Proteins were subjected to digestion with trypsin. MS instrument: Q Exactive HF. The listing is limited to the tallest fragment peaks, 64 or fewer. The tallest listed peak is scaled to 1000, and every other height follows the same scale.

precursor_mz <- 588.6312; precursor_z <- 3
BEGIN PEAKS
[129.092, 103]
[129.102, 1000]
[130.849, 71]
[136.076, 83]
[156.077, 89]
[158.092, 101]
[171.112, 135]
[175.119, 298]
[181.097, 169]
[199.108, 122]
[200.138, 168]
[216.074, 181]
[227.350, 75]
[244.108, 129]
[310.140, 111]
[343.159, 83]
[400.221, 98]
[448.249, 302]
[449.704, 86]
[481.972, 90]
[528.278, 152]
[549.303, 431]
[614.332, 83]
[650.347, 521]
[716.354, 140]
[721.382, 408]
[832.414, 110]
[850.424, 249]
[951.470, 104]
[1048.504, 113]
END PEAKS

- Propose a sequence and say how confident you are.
  1. AKEAQSTPTEATTSSVR (confidence 0.99)

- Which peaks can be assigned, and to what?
  158.092 [y1-NH3], 171.112 [internal TP-CO], 175.119 [y1], 181.097 [internal TP-H2O], 199.108 [internal TP], 200.138 [b2], 400.221 [b4], 448.249 [y4], 528.278 [b5], 549.303 [y5], 650.347 [y6], 716.354 [b7], 721.382 [y7], 832.414 [y8-H2O], 850.424 [y8], 951.470 [y9]

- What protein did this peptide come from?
  RNA polymerase II degradation factor 1 (ALT_1622, A0AAN6BLA7, Aspergillus lentulus), residues 119 to 135; it is shared, with other genes numbering 2.

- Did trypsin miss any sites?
  Uncut after K2; total 1.

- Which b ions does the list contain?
  b2, b4, b5 and b7.

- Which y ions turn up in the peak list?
  y1, y4, y5, y6, y7, y8 and y9.